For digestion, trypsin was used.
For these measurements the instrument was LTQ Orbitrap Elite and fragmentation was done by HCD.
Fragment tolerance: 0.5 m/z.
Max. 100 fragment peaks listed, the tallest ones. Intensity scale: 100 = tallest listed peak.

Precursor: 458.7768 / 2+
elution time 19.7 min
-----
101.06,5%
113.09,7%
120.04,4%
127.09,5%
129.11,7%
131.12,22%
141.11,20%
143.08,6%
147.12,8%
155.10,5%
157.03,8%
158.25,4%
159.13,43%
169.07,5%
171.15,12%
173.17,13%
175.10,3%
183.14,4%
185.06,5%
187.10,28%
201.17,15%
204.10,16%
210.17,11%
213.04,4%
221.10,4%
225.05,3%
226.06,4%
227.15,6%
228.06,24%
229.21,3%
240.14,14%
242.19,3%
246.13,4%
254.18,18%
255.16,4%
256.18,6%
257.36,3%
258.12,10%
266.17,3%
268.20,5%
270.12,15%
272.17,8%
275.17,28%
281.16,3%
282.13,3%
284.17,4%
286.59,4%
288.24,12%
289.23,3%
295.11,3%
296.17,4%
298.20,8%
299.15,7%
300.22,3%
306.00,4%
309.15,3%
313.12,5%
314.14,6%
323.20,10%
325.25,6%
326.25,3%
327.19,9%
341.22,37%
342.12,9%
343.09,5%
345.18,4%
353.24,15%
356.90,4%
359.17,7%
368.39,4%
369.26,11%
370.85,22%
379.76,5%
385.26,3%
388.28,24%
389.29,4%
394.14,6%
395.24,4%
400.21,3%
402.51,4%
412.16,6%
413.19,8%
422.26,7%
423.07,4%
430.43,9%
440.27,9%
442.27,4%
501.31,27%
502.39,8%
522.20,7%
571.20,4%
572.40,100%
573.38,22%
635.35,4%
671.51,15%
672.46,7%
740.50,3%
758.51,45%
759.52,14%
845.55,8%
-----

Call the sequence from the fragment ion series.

The precursor m/z of 458.7768 at charge 2+ translates to a neutral mass of 915.539 Da.

Starting from water plus a proton (19.018), the y series reads from the C-terminus:
y1 147.12: +128.10 = K/Q
y2 204.10: +56.98 = G
y3 275.17: +71.07 = A
y4 388.28: +113.11 = L/I
y5 501.31: +113.03 = L/I
y6 572.40: +71.09 = A
y7 671.51: +99.11 = V
y8 758.51: +87.00 = S
y9 845.55: +87.04 = S
What remains between the final y ion and the whole peptide (MH+)? 71.00 = A

b series read N-terminus first; origin at a proton (1.007):
b2 159.13: +158.12 = a gap (could be A + S, or G + T, in either order)
b3 246.13: +87.00 = S
b4 345.18: +99.05 = V

Answer: the peptide is ASSVAILAGK, with calculated mass 915.539 Da. The mass differences alone cannot distinguish L from I or K from Q.

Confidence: confident
Peak identities:
  129.11 y1-H2O
  131.12 a2
  141.11 b2-H2O
  147.12 y1
  159.13 b2
  187.10 y2-NH3
  204.10 y2
  228.06 b3-H2O
  246.13 b3
  258.12 y3-NH3
  275.17 y3
  327.19 b4-H2O
  345.18 b4
  388.28 y4
  389.29 y4 M+1
  501.31 y5
  502.39 y5 M+1
  572.40 y6
  573.38 y6 M+1
  671.51 y7
  672.46 y7 M+1
  740.50 y8-H2O
  758.51 y8
  759.52 y8 M+1
  845.55 y9